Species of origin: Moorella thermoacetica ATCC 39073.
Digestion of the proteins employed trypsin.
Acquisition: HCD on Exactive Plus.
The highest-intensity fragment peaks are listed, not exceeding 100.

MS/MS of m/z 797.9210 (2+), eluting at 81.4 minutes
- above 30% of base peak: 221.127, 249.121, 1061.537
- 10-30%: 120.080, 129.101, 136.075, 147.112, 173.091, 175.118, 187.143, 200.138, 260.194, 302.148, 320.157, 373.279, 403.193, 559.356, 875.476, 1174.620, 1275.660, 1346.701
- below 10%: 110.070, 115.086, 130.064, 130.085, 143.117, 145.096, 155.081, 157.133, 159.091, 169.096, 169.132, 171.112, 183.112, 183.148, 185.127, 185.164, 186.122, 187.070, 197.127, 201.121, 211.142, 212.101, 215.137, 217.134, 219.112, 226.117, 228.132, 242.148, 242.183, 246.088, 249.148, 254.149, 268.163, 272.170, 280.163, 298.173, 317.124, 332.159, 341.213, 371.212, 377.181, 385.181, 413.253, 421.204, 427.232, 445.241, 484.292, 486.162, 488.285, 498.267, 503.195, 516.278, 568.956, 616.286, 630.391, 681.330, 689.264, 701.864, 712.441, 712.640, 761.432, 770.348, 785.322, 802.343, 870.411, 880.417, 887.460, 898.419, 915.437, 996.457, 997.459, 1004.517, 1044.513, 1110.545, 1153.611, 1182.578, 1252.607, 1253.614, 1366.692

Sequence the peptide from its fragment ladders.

The precursor is at m/z 797.9210, its charge is 2+, and its neutral mass is 1593.827 Da.

The y ladder begins at 19.018 (water plus a proton) and is read from the C-terminus:
y1 147.112: +128.094 = K
y2 260.194: +113.082 = L/I
y3 373.279: +113.085 = L/I
y4 559.356: +186.077 = W
y5 630.391: +71.035 = A
y6 761.432: +131.041 = M
y7 875.476: +114.044 = N
y8 1004.517: +129.041 = E
y9 1061.537: +57.020 = G
y10 1174.620: +113.083 = L/I
y11 1275.660: +101.040 = T
y12 1346.701: +71.041 = A
From the last y ion to the whole peptide (MH+): 248.13 = a gap that may be F + T (this step gives no order)

The b ladder begins at 1.007 (a proton) and is read from the N-terminus:
b2 249.121: +248.114 = a gap that may be F + T (this step gives no order)
b3 320.157: +71.036 = A
b4 421.204: +101.047 = T

The steps fix [gap 248.114]ATLGENMAWLLK, where a mass stands for residues that they leave open. L = Leu or Ile.

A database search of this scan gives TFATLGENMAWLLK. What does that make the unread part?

248.114 Da is TF, whose residues add up to 248.116.
Peptide mass: 1593.823 Da (calculated).

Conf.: confident
Annotation: 120.08: imm. F; 129.10: y1-H2O; 130.09: y1-NH3; 143.12: internal LG-CO; 145.10: internal AT-CO; 147.11: y1; 155.08: internal AT-H2O; 159.09: imm. W; 171.11: internal LG; 173.09: internal AT; 187.07: internal GE; 187.14: internal TL-CO; 197.13: internal TL-H2O; 215.14: internal TL; 219.11: internal FA; 221.13: a2; 242.18: y2-H2O; 246.09: internal NM; 249.12: b2; 260.19: y2; 302.15: b3-H2O; 317.12: internal NMA; 320.16: b3; 373.28: y3; 403.19: b4-H2O; 413.25: internal WLL; 421.20: b4; 516.28: b5-H2O; 559.36: y4; 630.39: y5; 761.43: y6; 875.48: y7; 1004.52: y8; 1044.51: y9-NH3; 1061.54: y9; 1174.62: y10; 1275.66: y11; 1346.70: y12